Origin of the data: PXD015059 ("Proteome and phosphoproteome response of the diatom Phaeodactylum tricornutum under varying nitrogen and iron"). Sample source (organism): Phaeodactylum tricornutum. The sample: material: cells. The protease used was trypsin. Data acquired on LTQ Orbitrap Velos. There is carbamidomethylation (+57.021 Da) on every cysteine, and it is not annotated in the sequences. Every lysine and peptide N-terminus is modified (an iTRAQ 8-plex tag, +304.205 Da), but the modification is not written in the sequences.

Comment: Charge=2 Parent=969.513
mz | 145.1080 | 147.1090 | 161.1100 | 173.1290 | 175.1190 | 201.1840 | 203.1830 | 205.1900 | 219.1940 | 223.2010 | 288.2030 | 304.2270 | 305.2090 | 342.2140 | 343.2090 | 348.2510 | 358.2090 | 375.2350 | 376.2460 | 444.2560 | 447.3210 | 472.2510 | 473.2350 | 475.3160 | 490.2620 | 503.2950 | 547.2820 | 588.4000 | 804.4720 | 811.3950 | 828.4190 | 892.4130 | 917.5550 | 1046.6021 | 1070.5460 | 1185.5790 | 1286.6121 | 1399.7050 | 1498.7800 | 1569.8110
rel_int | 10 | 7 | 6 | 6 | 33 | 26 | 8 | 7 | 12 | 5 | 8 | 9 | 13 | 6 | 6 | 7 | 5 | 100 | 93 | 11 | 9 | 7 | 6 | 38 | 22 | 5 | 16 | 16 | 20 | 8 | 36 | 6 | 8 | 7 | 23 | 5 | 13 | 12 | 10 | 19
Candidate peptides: {"AVLTDLEPGTM(ox)DSIR": "98%"}
Mods: oxidation on M11; Calculated monoisotopic mass: 1937.0082 Da; Order not fixed by the main ion series: T4-D5, P8-M11
Fragment assignments:
175.1190,y1 +R
288.2030,y2 +I
375.2350,y3 +S
490.2620,y4 +D
892.4130,y8
376.2460,b1 +A
475.3160,b2 +V
588.4000,b3 +L
804.4720,b5 +TD
917.5550,b6 +L
1046.6021,b7 +E
358.2090,y3-17
472.2510,y4-18
473.2350,y4-17
828.4190,y8-64
1070.5460,y10-64
1286.6121,y12-64
1399.7050,y13-64
348.2510,a1
447.3210,a2
305.2090,whole tag